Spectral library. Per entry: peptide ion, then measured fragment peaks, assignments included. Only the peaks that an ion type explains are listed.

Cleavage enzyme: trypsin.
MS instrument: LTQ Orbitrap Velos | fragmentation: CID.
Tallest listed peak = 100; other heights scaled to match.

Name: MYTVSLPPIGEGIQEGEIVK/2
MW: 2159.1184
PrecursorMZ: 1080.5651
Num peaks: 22
378.148 2 b3-H2O
477.215 2 b4-H2O
564.245 1 b5-H2O
667.345 2 a6
677.331 19 b6-H2O
695.341 10 b6
733.396 17 y14++
789.938 2 y15++
802.425 2 y7
833.460 1 y16++
833.954 1 y16++ iso1
882.998 1 y17++
933.513 3 y18++
972.536 3 y9
1002.530 3 b9
1101.576 1 y10
1158.598 10 y11
1188.598 1 b11
1368.727 3 y13
1465.786 100 y14
1578.872 4 y15
1665.898 4 y16
Est. probability: 0.99

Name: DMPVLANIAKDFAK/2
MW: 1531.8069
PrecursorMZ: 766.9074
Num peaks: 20
365.219 5 y3
443.194 4 b4
480.243 7 y4
545.817 4 y10++
556.283 5 b5
627.314 2 b6
635.360 6 y12-NH3++
643.875 100 y12++
679.369 7 y6
709.395 28 y13++
792.458 3 y7
854.442 3 b8
906.501 10 y8
925.474 3 b9
977.539 18 y9
1090.629 11 y10
1168.606 9 b11
1189.687 2 y11
1286.739 4 y12
1386.702 4 b13
Est. probability: 0.99